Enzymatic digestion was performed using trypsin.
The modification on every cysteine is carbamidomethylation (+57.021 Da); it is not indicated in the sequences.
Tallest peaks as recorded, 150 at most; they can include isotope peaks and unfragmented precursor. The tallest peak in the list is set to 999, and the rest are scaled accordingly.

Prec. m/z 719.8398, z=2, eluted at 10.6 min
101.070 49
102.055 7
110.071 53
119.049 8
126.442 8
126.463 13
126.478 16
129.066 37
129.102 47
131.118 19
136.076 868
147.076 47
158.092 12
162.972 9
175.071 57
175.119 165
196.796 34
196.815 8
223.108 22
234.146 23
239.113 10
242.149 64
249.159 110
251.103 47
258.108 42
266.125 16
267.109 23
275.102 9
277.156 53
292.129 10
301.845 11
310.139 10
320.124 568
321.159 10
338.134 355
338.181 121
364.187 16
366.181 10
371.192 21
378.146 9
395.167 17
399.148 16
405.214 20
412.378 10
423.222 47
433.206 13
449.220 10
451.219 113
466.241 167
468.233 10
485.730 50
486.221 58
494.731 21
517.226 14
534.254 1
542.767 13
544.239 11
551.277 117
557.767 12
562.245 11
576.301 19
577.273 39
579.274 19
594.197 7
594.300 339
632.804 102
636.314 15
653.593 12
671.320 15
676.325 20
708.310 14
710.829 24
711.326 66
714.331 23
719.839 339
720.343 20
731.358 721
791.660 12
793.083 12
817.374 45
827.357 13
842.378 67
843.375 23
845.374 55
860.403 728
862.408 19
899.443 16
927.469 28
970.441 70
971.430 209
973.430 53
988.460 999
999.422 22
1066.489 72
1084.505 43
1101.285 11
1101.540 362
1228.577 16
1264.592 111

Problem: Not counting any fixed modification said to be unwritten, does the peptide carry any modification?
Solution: The answer is no.

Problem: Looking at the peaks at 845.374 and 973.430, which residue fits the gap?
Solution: The gap comes to 128.056. The residue that fits is glutamine (Q), residue mass 128.059.

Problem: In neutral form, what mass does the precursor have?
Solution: 1437.665 Da = 2 × (m/z − 1.00728).

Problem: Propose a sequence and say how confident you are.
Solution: SSYLQEHQQYR (confidence 99%)

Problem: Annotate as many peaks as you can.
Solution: 175.119 y1, 338.181 y2, 466.241 y3, 594.300 y4, 731.358 y5, 366.181 y5++, 860.403 y6, 988.460 y7, 494.731 y7++, 1101.540 y8, 551.277 y8++, 1264.592 y9, 632.804 y9++, 676.325 y10++, 175.071 b2, 338.134 b3, 451.219 b4, 579.274 b5, 708.310 b6, 845.374 b7, 973.430 b8, 158.092 y1-NH3, 321.159 y2-NH3, 449.220 y3-NH3, 577.273 y4-NH3, 714.331 y5-NH3, 842.378 y6-H2O, 970.441 y7-H2O, 971.430 y7-NH3, 485.730 y7-H2O++, 486.221 y7-NH3++, 1084.505 y8-NH3, 542.767 y8-NH3++, 320.124 b3-H2O, 433.206 b4-H2O, 562.245 b5-NH3, 827.357 b7-H2O, 147.076 a2, 310.139 a3, 423.222 a4, 710.829 p-H2O++, 711.326 p-NH3++, 719.839 p++, 223.108 internal SY-CO, 239.113 internal EH-CO, 242.149 internal LQ, 249.159 internal YL-CO, 251.103 internal SY, 258.108 internal QE, 266.125 internal HQ, 267.109 internal EH, 277.156 internal YL, 292.129 internal QY, 364.187 internal SYL, 371.192 internal LQE, 395.167 internal QEH, 405.214 internal YLQ, 534.254 internal YLQE, 101.070 immonium Q, 102.055 immonium E, 110.071 immonium H, 136.076 immonium Y, 720.343 p++ isotope, 843.375 y6-H2O isotope

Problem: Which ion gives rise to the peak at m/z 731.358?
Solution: The signal at m/z 731.358 is annotated y5: the last 5 residues (HQQYR), charge 1+.